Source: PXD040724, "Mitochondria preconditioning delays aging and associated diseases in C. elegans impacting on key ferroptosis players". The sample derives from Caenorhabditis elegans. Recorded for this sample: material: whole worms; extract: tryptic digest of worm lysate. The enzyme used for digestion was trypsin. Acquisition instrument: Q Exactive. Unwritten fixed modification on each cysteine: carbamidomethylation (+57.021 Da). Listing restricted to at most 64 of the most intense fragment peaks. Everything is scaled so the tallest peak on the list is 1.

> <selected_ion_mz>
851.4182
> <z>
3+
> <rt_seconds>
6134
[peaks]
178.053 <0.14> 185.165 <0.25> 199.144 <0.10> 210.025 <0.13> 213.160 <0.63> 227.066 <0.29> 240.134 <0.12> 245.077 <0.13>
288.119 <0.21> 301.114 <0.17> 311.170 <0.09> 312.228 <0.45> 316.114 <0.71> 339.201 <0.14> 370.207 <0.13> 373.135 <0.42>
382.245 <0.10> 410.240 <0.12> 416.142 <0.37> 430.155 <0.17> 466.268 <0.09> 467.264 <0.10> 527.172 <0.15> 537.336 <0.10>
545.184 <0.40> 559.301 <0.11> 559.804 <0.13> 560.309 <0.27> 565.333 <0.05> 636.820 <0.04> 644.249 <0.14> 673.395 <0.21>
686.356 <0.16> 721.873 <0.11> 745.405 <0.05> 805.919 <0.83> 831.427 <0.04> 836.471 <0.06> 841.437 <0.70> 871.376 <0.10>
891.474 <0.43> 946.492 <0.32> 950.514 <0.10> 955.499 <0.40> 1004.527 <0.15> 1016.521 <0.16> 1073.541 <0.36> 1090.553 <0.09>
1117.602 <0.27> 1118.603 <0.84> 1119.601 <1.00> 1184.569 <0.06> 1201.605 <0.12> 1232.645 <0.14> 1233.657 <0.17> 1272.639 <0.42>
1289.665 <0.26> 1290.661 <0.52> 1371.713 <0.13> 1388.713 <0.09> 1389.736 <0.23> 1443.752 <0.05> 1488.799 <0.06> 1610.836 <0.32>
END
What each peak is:
673.395 y6
1016.521 y9
1073.541 y10
1201.605 y11
1272.639 y12
636.820 y12++
1371.713 y13
686.356 y13++
721.873 y14++
1610.836 y16
805.919 y16++
841.437 y17++
1004.527 y20++
1090.553 y22++
245.077 b2
316.114 b3
373.135 b4
430.155 b5
545.184 b6
644.249 b7
871.376 b9
1184.569 y11-NH3
946.492 y19-NH3++
227.066 b2-H2O
527.172 b6-H2O
288.119 a3
240.134 internal APA
301.114 internal DAGG
311.170 internal APAA
339.201 internal VAPA
370.207 internal AVAQ
410.240 internal PAAVA
Match: [Acetyl]-SDAGGDVQVAPAAVAQGPMDKEGALR, probability 0.99
Molecular formula: C106H174N32O39S
Error: -0.4 ppm
Explained intensity: 50%
Cleavages seen: 15 of 25
Taxon: Caenorhabditis elegans
Observed mass: 2551.233 Da
Residues whose order the peaks leave open: S1-D2, Q8-V9, P11-A12, P18-D20, K21-R26